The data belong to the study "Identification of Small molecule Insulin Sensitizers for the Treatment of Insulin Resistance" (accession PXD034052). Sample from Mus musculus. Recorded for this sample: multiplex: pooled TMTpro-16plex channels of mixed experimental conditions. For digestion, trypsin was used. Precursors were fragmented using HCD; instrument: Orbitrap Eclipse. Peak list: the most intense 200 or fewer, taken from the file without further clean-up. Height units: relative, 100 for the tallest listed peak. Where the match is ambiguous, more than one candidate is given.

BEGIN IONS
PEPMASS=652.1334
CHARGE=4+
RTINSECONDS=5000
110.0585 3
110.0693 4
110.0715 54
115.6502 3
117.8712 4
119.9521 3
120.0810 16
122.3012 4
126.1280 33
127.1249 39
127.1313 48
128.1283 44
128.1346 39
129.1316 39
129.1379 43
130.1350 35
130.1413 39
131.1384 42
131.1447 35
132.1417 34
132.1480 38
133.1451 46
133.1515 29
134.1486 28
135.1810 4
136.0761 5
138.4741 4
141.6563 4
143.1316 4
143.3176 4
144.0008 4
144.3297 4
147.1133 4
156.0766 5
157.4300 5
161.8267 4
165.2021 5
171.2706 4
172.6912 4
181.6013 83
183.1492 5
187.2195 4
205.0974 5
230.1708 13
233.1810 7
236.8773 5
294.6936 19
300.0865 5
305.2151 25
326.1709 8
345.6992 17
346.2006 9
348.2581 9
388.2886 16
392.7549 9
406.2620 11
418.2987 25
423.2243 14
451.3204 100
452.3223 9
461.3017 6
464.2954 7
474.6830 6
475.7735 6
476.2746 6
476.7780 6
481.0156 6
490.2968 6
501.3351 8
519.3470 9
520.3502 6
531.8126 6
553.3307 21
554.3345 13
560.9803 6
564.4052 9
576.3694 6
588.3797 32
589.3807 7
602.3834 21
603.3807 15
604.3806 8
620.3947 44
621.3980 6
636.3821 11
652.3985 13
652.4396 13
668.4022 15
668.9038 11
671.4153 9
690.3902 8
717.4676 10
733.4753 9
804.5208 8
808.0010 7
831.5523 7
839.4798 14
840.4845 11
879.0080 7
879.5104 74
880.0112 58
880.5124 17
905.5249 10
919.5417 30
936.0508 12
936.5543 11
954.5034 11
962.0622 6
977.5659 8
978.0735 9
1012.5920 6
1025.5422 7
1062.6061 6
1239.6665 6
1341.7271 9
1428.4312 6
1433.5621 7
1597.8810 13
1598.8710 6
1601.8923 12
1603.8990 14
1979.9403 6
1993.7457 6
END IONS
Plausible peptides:
1) [+304.2071]-LTTLADLFRPPIDLM[+15.9949]HK[+304.2071] [almost certain, 99%]
Molecular formula: C107[13C]14H199N25[15N]4O31S | Calculated monoisotopic mass: 2604.4959 Da | Mass error: +3.3 ppm | Matched intensity: 66% | Source protein: UBX domain-containing protein 7 (Ubxn7, Q6P5G6) | Protein's organism: Mus musculus | Precursor neutral mass: 2604.504 Da | Order not fixed by the main ion series: L7-F8, P10-D13
Identified fragments: 451.3204 is y1 +K[+304.2071]; 588.3797 is y2 +H; 294.6936 is y2++; 476.2746 is y9+++; 418.2987 is b1 +[+304.2071]-L; 519.3470 is b2 +T; 620.3947 is b3 +T; 733.4753 is b4 +L; 804.5208 is b5 +A; 919.5417 is b6 +D; 668.4022 is b9++ +LFR; 879.5104 is b13++; 936.0508 is b14++ +L; 671.4153 is y3-CH4SO; 501.3351 is b2-H2O; 602.3834 is b3-H2O; 326.1709 is internal-PID; 423.2243 is internal-PPID; 464.2954 is internal-RPPI; 110.0715 is Imm-H; 120.0810 is Imm-F; 305.2151 is intact tag; 126.1280 is reporter; 127.1249 is reporter; 127.1313 is reporter; 128.1283 is reporter; 128.1346 is reporter; 129.1316 is reporter; 129.1379 is reporter; 130.1350 is reporter; 130.1413 is reporter; 131.1384 is reporter; 131.1447 is reporter; 132.1417 is reporter; 132.1480 is reporter; 133.1451 is reporter; 133.1515 is reporter; 134.1486 is reporter; 452.3223 is y1 M+1; 520.3502 is b2 M+1; 589.3807 is y2 M+1; 621.3980 is b3 M+1; 668.9038 is b9++ M+1; 880.0112 is b13++ M+1; 880.5124 is b13++ M+2; 936.5543 is b14++ M+1